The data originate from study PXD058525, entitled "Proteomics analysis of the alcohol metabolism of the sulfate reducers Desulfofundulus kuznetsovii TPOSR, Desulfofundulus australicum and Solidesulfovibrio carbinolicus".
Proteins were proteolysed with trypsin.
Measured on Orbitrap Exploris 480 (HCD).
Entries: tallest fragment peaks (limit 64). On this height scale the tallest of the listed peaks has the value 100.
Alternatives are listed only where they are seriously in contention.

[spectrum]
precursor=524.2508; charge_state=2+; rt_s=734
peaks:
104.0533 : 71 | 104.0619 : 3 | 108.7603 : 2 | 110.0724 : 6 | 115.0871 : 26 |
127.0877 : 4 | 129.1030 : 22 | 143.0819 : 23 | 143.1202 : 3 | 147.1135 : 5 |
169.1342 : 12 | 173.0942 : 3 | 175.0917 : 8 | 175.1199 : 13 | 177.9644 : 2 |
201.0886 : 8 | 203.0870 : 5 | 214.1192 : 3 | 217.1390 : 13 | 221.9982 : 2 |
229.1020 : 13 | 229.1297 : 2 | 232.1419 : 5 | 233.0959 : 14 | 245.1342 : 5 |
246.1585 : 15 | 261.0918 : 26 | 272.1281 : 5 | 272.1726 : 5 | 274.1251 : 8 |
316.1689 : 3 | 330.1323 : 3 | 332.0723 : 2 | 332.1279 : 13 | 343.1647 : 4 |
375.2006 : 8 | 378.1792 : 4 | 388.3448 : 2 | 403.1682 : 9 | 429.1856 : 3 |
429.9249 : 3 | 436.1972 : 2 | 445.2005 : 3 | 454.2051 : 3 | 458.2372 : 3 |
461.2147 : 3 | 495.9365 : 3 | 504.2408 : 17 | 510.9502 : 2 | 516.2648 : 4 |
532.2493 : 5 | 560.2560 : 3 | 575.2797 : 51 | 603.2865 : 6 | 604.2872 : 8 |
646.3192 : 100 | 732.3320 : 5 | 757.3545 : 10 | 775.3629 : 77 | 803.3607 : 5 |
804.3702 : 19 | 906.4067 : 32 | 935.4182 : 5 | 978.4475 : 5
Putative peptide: LMAEAAGGDGR
Probability correct: 99%
Chemical formula: C41H70N14O16S
Theoretical neutral mass: 1046.4815 Da
Error: +5.3 ppm
Share of listed intensity explained: 18%
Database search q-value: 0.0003
Observed mass: 1046.487 Da
Stretches of unproven order: L1-M2, G7-D9
Explained peaks: 104.05 Imm-M, 175.12 y1+, 217.14 a2+, 603.29 y7+, 803.36 y9+, 732.33 y8+, 245.13 b2+, 232.14 y2+, 532.25 y6+, 461.21 y5+, 316.17 b3+
Likely co-fragmented peptide: AAMEAAEEAR, charge 2, m/z 524.74; its peaks: 143.08 b2+, 246.16 y2+, 274.13 b3+, 375.20 y3+, 403.17 b4+, 504.24 y4+, 575.28 y5+, 646.32 y6+, 775.36 y7+, 906.41 y8+